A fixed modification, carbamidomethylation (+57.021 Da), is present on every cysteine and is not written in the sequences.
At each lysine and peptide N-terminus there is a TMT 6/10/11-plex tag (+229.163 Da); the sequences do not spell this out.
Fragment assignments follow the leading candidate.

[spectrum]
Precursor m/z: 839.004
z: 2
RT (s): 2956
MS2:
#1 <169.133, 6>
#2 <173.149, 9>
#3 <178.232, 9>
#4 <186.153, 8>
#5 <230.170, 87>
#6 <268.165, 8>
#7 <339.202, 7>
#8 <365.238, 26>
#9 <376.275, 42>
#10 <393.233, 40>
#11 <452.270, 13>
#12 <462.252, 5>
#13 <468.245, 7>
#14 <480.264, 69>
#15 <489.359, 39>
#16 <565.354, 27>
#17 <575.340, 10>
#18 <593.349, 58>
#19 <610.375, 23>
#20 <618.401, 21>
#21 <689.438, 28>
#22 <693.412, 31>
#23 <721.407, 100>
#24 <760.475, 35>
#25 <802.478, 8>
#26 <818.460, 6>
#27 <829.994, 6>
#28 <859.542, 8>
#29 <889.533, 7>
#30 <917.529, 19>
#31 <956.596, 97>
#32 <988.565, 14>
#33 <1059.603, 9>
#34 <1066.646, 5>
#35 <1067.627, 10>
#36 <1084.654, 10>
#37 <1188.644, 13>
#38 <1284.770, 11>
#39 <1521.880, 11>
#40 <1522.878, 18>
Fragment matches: [(376.28, "y1"), (489.36, "y2"), (618.40, "y3"), (689.44, "y4"), (760.48, "y5"), (859.54, "y6"), (956.60, "y7"), (1084.65, "y8"), (1284.77, "y10"), (393.23, "b1"), (480.26, "b2"), (593.35, "b3"), (721.41, "b4"), (818.46, "b5"), (917.53, "b6"), (988.57, "b7"), (1059.60, "b8"), (1188.64, "b9"), (1066.65, "y8-H2O"), (1067.63, "y8-NH3"), (462.25, "b2-H2O"), (575.34, "b3-H2O"), (365.24, "a1"), (452.27, "a2"), (565.35, "a3"), (693.41, "a4"), (889.53, "a6"), (829.99, "parent-H2O(2+)"), (268.17, "PVA internal"), (339.20, "LQP internal"), (468.25, "PVAAE internal"), (230.17, "cleaved tag")]
Candidate peptides: {"YSLQPVAAELK": "high, 99%"}
Modifications: only the fixed ones; Elemental formula: C72[13C]8H131N15[15N]2O21; Calculated mass: 1675.9915 Da; Matched intensity: 90%; Backbone bonds with an ion: 10 of 10; Protein: Phosphoglycerate kinase (Pgk2, Q5XIV1); Location: 76-86; Species: Rattus norvegicus; Neutral mass: 1675.993 Da; Order taken from the database: none

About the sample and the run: The sample under study is from Rattus norvegicus. Heated tissue or blood lysates processed with modified SP3, trypsin digestion, TMT10 labelling; shotgun LC-MS/MS on Q Exactive and Orbitrap Fusion Lumos. The protease used was trypsin. Tandem mass spectra were obtained by HCD.